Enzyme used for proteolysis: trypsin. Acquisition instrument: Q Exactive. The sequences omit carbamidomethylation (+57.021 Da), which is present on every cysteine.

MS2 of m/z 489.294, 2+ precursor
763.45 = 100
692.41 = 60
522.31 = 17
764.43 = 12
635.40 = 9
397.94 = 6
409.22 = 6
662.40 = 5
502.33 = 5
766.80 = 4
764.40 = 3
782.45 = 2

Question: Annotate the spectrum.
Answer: 409.22 = y3 +AYR; 522.31 = y4 +L; 635.40 = y5 +L; 692.41 = y6 +G; 763.45 = y7 +A

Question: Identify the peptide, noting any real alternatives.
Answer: TLAGLLAYR
Assignment confidence: very high, 99%
Not ruled out: none close

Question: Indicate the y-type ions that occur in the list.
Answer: y3, y4, y5, y6 and y7.